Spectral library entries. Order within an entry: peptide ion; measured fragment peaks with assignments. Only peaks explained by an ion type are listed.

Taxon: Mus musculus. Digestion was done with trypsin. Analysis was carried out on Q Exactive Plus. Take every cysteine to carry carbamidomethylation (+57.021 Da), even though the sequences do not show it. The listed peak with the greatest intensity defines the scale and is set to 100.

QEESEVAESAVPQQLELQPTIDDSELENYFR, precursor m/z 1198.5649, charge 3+
    257.12,2 int(QQ)
    258.11,2 b2+
    354.18,32 int(PQQ)
    371.19,6 int(QLE)
    387.15,4 b3+
    457.16,3 b4-NH3+
    467.26,15 int(PQQL)
    485.25,3 y3+
    586.20,3 b5-NH3+
    596.30,28 int(PQQLE)
    599.29,10 y4+
    603.22,6 b5+
    684.29,3 b6-H2O+
    685.26,6 b6-NH3+
    702.29,7 b6+
    709.38,16 int(PQQLEL)
    728.34,4 y5+
    755.32,2 b7-H2O+
    756.31,3 b7-NH3+
    773.33,4 b7+
    799.86,13 y13++
    841.42,7 y6+
    854.89,4 y14-H2O++
    885.35,3 b8-NH3+
    902.37,7 b8+
    971.40,3 b9-H2O+
    989.40,2 b9+
    1042.43,15 b10-H2O+
    1057.49,17 y8+
    1060.44,7 b10+
    1141.50,8 b11-H2O+
    1159.52,14 b11+
    1172.52,8 y9+
    1209.58,4 y20-NH3++
    1218.09,10 y20++
    1287.55,17 y10+
    1367.61,2 b13-NH3+
    1400.62,4 y11+
    1501.69,9 y12+
    1580.72,8 y13-H2O+
    1598.73,100 y13+
    1709.76,17 y14-NH3+
    1726.79,8 y14+
    1839.87,8 y15+
    1968.92,4 y16+
Reliability: secure

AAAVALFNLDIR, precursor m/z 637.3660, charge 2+
    88.04,3 D immonium
    115.09,14 a2+
    120.08,19 F immonium
    143.08,52 b2+
    143.12,21 int(AV-CO)
    171.11,18 int(AV)
    175.12,21 y1+
    201.12,12 int(LD-CO)
    214.12,86 b3+
    229.12,6 int(LD)
    242.15,18 int(AAV)
    285.19,22 a4+
    288.20,87 y2+
    313.19,22 b4+
    356.23,5 a5+
    384.22,12 b5+
    403.23,6 y3+
    490.23,3 int(FNLD)
    630.35,27 y5+
    777.42,69 y6+
    890.51,62 y7+
    961.54,100 y8+
    1060.61,17 y9+
    1131.64,5 y10+
Reliability: secure

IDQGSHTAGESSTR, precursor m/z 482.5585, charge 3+
    101.07,19 Q immonium
    102.06,11 E immonium
    110.07,44 H immonium
    158.09,8 y1-NH3+
    175.12,36 y1+
    201.12,40 a2+
    225.10,8 int(SH)
    229.12,31 b2+
    244.09,20 int(DQ)
    259.14,7 y2-NH3+
    276.17,7 y2+
    282.12,7 int(GSH)
    301.11,8 int(DQG)
    363.20,12 y3+
    383.17,6 int(GSHT)
    450.23,40 y4+
    464.22,32 y9-H2O++
    473.22,29 y9++
    507.74,12 y10-H2O++
    516.74,7 y10++
    536.24,24 y11-H2O++
    545.25,27 y11++
    579.27,12 y5+
    600.27,57 y12-H2O++
    600.77,93 y12-NH3++
    609.28,15 y12++
    627.28,12 b13-H2O++
    636.29,67 y6+
    657.79,34 y13-H2O++
    666.79,88 y13++
    707.33,93 y7+
    790.37,13 y8-H2O+
    808.38,100 y8+
    945.44,21 y9+
    1032.48,10 y10+
    1089.49,14 y11+
Reliability: secure

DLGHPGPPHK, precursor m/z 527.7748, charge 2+
    84.08,64 K-NH3 immonium
    86.10,70 L/I immonium
    101.11,5 K immonium
    110.07,100 H immonium
    129.10,65 y1-H2O+
    130.09,19 y1-NH3+
    147.11,27 y1+
    155.08,6 int(PG)
    167.09,23 int(GH-CO)
    195.09,16 int(GH)
    201.12,37 a2+
    229.12,5 b2+
    235.12,6 int(HP)
    284.17,10 y2+
    381.22,5 y3+
    395.20,34 a4+
    423.20,25 b4+
    460.27,5 y4-H2O+
    470.27,25 y9++
    478.28,22 y4+
    486.25,12 int(PGPPH)
    518.77,6 precursor-H2O++
    535.30,5 y5+
    577.27,5 b6+
    632.35,92 y6+
    771.38,5 b8+
    826.42,16 y8+
Reliability: secure